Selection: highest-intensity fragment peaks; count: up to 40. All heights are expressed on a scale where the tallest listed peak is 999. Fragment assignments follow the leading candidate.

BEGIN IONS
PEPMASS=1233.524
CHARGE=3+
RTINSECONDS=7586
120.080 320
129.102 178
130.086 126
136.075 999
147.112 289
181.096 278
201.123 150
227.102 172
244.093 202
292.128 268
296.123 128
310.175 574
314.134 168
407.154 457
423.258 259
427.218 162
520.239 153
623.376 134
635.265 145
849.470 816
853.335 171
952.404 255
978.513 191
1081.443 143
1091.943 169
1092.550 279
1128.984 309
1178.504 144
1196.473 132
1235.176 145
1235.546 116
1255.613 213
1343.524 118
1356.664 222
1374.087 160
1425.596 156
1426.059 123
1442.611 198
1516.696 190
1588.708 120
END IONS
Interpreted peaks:
  147.112 y1+ +K
  310.175 y2+ +Y
  423.258 y3+ +I
  623.376 y5+ +SL
  849.470 y7+ +PE
  978.513 y8+ +E
  1092.550 y9+ +N
  1255.613 y10+ +Y
  1356.664 y11+ +T
  1516.696 y12+ +C(cam)
  1128.984 y18++
  1178.504 y19++ +V
  1374.087 y22++ +EDF
  292.128 b2+ +YQ
  407.154 b3+ +D
  520.239 b4+ +I
  635.265 b5+ +D
  853.335 b7+ +SM
  952.404 b8+ +V
  1081.443 b9+ +E
  1196.473 b10+ +D
  1442.611 b12+ +FV
  129.102 y1-H2O+
  130.086 y1-NH3+
  1425.596 b12-NH3+
  201.123 int. SL
  227.102 int. EP
  244.093 int. QD
  296.123 int. PES-H2O
  314.134 int. PES
  427.218 int. PESL
  120.080 Imm-F
  136.075 Imm-Y
Sequence: YQDIDSMVEDFVM(ox)M(ox)FNNAC(cam)TYNEPESLIYK (near certain)
Intensity explained: 89%
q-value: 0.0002
Taxon: Homo sapiens

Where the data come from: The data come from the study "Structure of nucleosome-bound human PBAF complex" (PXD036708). Derived from Homo sapiens. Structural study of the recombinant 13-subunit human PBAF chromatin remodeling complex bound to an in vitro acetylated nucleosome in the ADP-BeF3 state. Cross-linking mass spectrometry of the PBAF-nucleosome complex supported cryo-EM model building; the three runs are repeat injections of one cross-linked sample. Experimental condition: strain: Expi293F; material: purified recombinant PBAF complex bound to acetylated nucleosome; treatment: DSS cross-linking with ADP-BeF3. Peptides were produced with trypsin as the protease. Fragmentation: HCD; instrument: Q Exactive.